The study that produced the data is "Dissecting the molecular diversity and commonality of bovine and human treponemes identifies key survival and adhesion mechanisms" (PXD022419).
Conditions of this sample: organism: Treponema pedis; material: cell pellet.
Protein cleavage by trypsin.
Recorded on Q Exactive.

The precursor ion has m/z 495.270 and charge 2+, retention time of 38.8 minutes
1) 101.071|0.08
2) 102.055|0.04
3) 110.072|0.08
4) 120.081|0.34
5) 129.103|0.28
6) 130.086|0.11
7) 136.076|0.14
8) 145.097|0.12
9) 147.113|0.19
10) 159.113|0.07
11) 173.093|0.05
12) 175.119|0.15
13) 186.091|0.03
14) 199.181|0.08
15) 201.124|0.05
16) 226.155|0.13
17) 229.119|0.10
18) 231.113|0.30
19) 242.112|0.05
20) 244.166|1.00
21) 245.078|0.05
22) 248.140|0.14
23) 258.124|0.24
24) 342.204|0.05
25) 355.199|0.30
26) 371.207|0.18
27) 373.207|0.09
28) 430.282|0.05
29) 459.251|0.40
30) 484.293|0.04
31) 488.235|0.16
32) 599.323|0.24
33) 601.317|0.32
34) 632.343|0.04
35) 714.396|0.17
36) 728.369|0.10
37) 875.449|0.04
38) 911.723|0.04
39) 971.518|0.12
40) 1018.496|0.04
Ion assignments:
ion	m/z
y1	147.113
y2	244.166
y3	373.207
y4	488.235
y5	601.317
y6	714.396
y1-H2O	129.103
y1-NH3	130.086
y2-H2O	226.155
y3-H2O	355.199
b2-H2O	258.124
b3-H2O	371.207
b4-H2O	484.293
b5-H2O	599.323
b6-H2O	728.369
a1	101.071
a2	248.140
LD-CO internal	201.124
LD internal	229.119
DE internal	245.078
ILD internal	342.204
immonium E	102.055
immonium F	120.081
Suggested sequence: QFILDEPK 0.99
Calculated monoisotopic mass: 988.5229 Da; Matched intensity: 71%; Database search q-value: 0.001; Observed mass: 988.525 Da